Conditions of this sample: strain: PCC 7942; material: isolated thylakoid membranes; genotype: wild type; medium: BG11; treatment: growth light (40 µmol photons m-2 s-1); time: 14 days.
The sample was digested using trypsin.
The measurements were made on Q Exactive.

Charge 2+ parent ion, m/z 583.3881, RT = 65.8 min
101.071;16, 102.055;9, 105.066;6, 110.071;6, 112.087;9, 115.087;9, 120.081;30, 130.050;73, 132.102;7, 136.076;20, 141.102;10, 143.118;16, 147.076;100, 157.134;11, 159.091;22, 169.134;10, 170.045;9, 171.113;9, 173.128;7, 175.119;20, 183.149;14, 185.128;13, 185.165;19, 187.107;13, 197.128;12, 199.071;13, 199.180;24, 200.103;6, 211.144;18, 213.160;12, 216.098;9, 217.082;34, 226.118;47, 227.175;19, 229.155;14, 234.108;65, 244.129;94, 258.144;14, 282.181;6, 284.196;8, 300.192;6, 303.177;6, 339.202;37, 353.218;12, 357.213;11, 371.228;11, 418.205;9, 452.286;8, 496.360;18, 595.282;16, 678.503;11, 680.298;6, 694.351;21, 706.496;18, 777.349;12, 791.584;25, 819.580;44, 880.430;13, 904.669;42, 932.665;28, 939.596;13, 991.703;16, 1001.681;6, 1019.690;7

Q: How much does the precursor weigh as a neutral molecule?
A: 1164.762 Da, found by subtracting 1.00728 from the m/z and multiplying the difference by 2.

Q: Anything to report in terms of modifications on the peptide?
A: No, none to report.

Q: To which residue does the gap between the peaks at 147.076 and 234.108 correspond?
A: The gap comes to 87.032. The residue that fits is serine (S), residue mass 87.032.

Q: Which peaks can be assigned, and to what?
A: 147.076 = y1, 234.108 = y2, 939.596 = y8, 227.175 = b2, 496.360 = b4, 706.496 = b6, 819.580 = b7, 932.665 = b8, 1019.690 = b9, 130.050 = y1-NH3, 216.098 = y2-H2O, 217.082 = y2-NH3, 1001.681 = b9-H2O, 199.180 = a2, 678.503 = a6, 791.584 = a7, 904.669 = a8, 991.703 = a9, 101.071 = immonium Q, 112.087 = immonium R-NH3

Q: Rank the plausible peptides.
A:
  LLLRPLLLSQ, secure, 99%

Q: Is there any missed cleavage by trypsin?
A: None present.